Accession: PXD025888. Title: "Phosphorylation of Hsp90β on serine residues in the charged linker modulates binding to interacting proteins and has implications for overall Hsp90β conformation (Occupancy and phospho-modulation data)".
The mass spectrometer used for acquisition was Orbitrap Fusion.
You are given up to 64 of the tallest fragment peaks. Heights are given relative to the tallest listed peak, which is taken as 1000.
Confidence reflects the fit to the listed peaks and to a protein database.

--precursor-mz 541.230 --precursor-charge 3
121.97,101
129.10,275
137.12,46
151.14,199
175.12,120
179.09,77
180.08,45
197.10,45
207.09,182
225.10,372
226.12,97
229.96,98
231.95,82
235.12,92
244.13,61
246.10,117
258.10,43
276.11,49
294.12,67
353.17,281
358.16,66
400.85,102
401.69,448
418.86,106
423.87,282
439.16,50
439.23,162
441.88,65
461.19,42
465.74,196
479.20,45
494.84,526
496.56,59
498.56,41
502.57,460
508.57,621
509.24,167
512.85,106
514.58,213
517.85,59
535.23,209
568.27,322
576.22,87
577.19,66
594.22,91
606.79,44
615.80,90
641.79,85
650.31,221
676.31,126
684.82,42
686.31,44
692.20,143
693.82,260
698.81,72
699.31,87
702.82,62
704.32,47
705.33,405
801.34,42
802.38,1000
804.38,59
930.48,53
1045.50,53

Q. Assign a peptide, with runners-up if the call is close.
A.
- HSS[+79.9663]GQDKPHETYR, probability 98%

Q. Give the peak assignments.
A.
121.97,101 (none)
129.10,275 (none)
137.12,46 (none)
151.14,199 (none)
175.12,120 (y1+)
179.09,77 (none)
180.08,45 (none)
197.10,45 (a2+)
207.09,182 (b2-H2O+)
225.10,372 (b2+)
226.12,97 (none)
229.96,98 (none)
231.95,82 (none)
235.12,92 (internal-PH)
244.13,61 (internal-DK)
246.10,117 (none)
258.10,43 (none)
276.11,49 (none)
294.12,67 (b3-H3PO4+)
353.17,281 (y5++)
358.16,66 (none)
400.85,102 (none)
401.69,448 (y6++)
418.86,106 (none)
423.87,282 (none)
439.16,50 (none)
439.23,162 (y3+)
441.88,65 (none)
461.19,42 (none)
465.74,196 (y7++)
479.20,45 (b5-H3PO4+)
494.84,526 (none)
496.56,59 (none)
498.56,41 (none)
502.57,460 (none)
508.57,621 (precursor-H3PO4+++)
509.24,167 (none)
512.85,106 (none)
514.58,213 (none)
517.85,59 (none)
535.23,209 (precursor-H2O+++)
568.27,322 (y4+)
576.22,87 (none)
577.19,66 (none)
594.22,91 (b6-H3PO4+)
606.79,44 (y10-H2O++)
615.80,90 (y10++)
641.79,85 (none)
650.31,221 (y11-H3PO4++)
676.31,126 (none)
684.82,42 (none)
686.31,44 (none)
692.20,143 (b6+)
693.82,260 (y12-H3PO4++)
698.81,72 (none)
699.31,87 (none)
702.82,62 (none)
704.32,47 (none)
705.33,405 (y5+)
801.34,42 (none)
802.38,1000 (y6+)
804.38,59 (none)
930.48,53 (y7+)
1045.50,53 (y8+)